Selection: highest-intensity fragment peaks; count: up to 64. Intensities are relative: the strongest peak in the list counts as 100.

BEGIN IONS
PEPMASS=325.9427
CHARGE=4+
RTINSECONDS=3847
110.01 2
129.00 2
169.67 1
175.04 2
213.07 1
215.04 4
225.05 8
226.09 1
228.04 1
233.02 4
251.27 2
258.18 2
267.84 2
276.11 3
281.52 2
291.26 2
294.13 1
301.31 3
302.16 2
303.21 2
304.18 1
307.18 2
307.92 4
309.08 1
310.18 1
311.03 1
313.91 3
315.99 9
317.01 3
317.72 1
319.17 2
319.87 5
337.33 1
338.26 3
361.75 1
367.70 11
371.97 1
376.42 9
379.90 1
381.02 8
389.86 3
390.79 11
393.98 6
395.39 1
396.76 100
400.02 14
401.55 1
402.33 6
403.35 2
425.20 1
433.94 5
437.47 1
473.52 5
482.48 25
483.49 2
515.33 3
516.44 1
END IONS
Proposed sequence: LSHPDHVLVKR 0.99
Formula: C58H97N19O15; Calculated monoisotopic mass: 1299.7412 Da; Share of listed intensity explained: 63%; Bond coverage: 7 of 10; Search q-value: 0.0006; Protein: Coatomer subunit epsilon (KIW84_014512, A0A9D5BNB9); Position in protein: 263-273; Protein's organism: Pisum sativum; Measured neutral mass: 1299.742 Da
Matched peaks:
303.21: y2
307.92: y5²⁺
315.99: y8-H2O³⁺
338.26: b3
367.70: y9³⁺ or y6-NH3²⁺
376.42: y6²⁺ or b10³⁺
390.79: y10-H2O³⁺
396.76: y10³⁺
402.33: y3
403.35: y3 M+1
433.94: y7²⁺
482.48: y8²⁺
515.33: y4
516.44: y4 M+1

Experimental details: Species of origin: Lathyrus oleraceus. Sample conditions: strain: k-3358 (low responsive); material: root; treatment: Rhizobium leguminosarum bv. viciae RCAM 1026 + arbuscular mycorrhizal fungi; time: 4 weeks growth; medium: non-sterile soil. Digestion was done with trypsin. Mass spectrometer LTQ Orbitrap, fragmentation CID. The fragment scans are low resolution (about ±0.5 m/z).